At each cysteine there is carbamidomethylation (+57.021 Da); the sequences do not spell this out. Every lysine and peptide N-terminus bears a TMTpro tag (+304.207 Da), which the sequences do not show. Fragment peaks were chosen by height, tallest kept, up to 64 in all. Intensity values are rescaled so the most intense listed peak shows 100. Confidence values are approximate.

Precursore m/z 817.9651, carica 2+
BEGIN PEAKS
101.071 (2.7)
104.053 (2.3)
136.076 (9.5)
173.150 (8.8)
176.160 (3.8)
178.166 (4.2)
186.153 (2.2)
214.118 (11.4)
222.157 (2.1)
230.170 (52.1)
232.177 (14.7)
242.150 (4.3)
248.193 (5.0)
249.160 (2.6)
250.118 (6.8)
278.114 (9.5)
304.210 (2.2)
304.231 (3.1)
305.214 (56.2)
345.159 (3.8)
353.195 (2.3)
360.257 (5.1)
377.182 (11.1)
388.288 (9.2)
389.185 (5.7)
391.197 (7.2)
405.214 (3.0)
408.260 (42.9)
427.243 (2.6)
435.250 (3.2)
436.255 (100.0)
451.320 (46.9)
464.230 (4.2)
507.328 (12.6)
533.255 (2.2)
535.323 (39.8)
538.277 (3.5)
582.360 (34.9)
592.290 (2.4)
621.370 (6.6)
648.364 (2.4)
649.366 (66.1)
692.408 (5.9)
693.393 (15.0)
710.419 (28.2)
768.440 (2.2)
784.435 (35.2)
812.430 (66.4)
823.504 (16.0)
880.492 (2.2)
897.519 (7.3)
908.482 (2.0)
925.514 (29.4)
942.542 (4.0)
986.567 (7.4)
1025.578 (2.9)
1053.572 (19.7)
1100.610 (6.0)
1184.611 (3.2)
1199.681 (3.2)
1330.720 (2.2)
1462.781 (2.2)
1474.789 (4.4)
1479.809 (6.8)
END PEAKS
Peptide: MVNYIQMK (almost certain, 99%)
PTMs: only the fixed ones
Molecular formula: C61[13C]14H125N13[15N]4O18S2
Theoretical neutral mass: 1633.9181 Da
Intensity explained: 81%
Cleavages seen: 7 of 7
Assigned peaks: 101.071 is Imm-Q, 104.053 is Imm-M, 136.076 is Imm-Y, 214.118 is internal-VN, 242.150 is internal-IQ, 250.118 is internal-NY-CO, 278.114 is internal-NY, 305.214 is whole tag, 377.182 is internal-VNY, 391.197 is internal-NYI, 405.214 is internal-YIQ, 408.260 is a1, 436.255 is b1, 451.320 is y1, 507.328 is a2, 535.323 is b2, 582.360 is y2, 621.370 is a3, 649.366 is b3, 692.408 is y3-H2O, 693.393 is y3-NH3, 710.419 is y3, 784.435 is a4, 812.430 is b4, 823.504 is y4, 897.519 is a5, 908.482 is b5-NH3, 925.514 is b5, 986.567 is y5, 1025.578 is a6, 1053.572 is b6, 1100.610 is y6, 1184.611 is b7, 1199.681 is y7

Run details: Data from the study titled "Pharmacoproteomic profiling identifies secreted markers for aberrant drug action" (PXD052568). The sample was obtained from Homo sapiens. Sample conditions: strain: HepaRG. Digestion was done with trypsin.